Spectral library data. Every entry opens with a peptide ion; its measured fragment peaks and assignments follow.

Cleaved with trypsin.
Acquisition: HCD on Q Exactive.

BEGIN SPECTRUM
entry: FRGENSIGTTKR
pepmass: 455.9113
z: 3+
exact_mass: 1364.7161
ProductMz | Int. | assignment
:--- | :--- | :---
101.108 | 0.01 | imm(K)
102.055 | 0.02 | imm(E)
110.071 | 0.03 | 
120.081 | 0.02 | imm(F)
129.102 | 1.00 | 
130.086 | 0.06 | 
136.076 | 0.08 | 
139.087 | 0.01 | 
147.113 | 0.10 | 
155.118 | 0.01 | 
173.128 | 0.01 | 
175.119 | 0.06 | y1
185.128 | 0.03 | 
186.124 | 0.01 | 
195.113 | 0.02 | 
212.139 | 0.05 | 
213.123 | 0.02 | 
230.150 | 0.13 | 
240.134 | 0.03 | 
243.134 | 0.02 | 
247.144 | 0.01 | 
249.159 | 0.06 | 
253.158 | 0.01 | y4++
258.145 | 0.10 | 
259.092 | 0.02 | 
272.663 | 0.01 | y5-H2O++
276.155 | 0.12 | 
277.155 | 0.05 | 
281.669 | 0.02 | y5++
320.160 | 0.02 | 
323.650 | 0.01 | 
332.163 | 0.01 | 
337.646 | 0.02 | b6-NH3++
341.203 | 0.02 | 
346.161 | 0.01 | b6++
369.176 | 0.01 | 
372.176 | 0.01 | 
375.201 | 0.01 | 
380.193 | 0.01 | 
387.187 | 0.06 | 
393.212 | 0.03 | 
396.710 | 0.03 | 
404.261 | 0.02 | y3
405.197 | 0.05 | 
405.224 | 0.05 | 
446.742 | 0.02 | 
490.241 | 0.01 | b4
505.309 | 0.02 | y4
506.300 | 0.01 | 
518.281 | 0.08 | 
535.240 | 0.02 | 
544.320 | 0.02 | y5-H2O
562.330 | 0.20 | y5
604.283 | 0.03 | b5
663.324 | 0.04 | a6
673.305 | 0.03 | b6-H2O
675.416 | 0.02 | y6
681.344 | 0.37 | 
691.315 | 0.08 | b6
809.440 | 0.02 | 
END SPECTRUM
Confidence in the match: strong

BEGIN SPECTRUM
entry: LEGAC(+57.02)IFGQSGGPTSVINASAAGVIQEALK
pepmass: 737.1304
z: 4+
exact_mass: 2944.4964
ProductMz | Int. | assignment
:--- | :--- | :---
211.144 | 0.23 | 
215.139 | 0.31 | a2
228.134 | 0.23 | internal-AGV
232.140 | 0.13 | 
242.149 | 0.11 | 
243.133 | 0.28 | b2
249.159 | 0.11 | 
255.108 | 0.16 | 
260.196 | 0.14 | y2
289.096 | 0.14 | internal-GAC(+57.02)
300.154 | 0.16 | b3
329.144 | 0.11 | internal-QEA
331.233 | 0.14 | y3
333.188 | 0.28 | 
340.186 | 0.26 | 
358.212 | 0.17 | 
371.192 | 0.20 | b4
442.228 | 0.11 | internal-IQEA
446.271 | 0.28 | 
455.213 | 0.52 | 
458.296 | 0.10 | 
460.276 | 0.22 | y4
505.248 | 0.16 | 
531.222 | 0.20 | b5
533.304 | 0.12 | 
547.319 | 0.47 | 
588.334 | 0.30 | y5
616.311 | 0.12 | a6
624.334 | 0.19 | 
644.306 | 0.33 | b6
663.310 | 0.13 | 
680.371 | 0.22 | 
684.370 | 0.12 | 
694.387 | 1.00 | 
701.418 | 0.72 | y6
704.323 | 0.10 | 
714.323 | 0.10 | 
748.368 | 0.10 | 
791.375 | 0.19 | b7
793.455 | 0.32 | 
800.485 | 0.17 | y7
813.413 | 0.11 | 
817.407 | 0.25 | 
831.425 | 0.12 | 
857.507 | 0.94 | y8
894.467 | 0.16 | 
900.445 | 0.23 | 
908.483 | 0.61 | 
928.545 | 0.53 | y9
944.452 | 0.13 | 
962.464 | 0.19 | 
964.444 | 0.45 | 
976.458 | 0.16 | b9
999.581 | 0.25 | y10
1019.516 | 0.13 | 
1023.508 | 0.24 | 
1037.525 | 0.98 | 
1086.615 | 0.30 | y11
1150.608 | 0.13 | 
1157.650 | 0.11 | y12
1177.526 | 0.11 | b12
1233.642 | 0.18 | 
1247.661 | 0.56 | 
1271.692 | 0.16 | y13
END SPECTRUM
Confidence in the match: very strong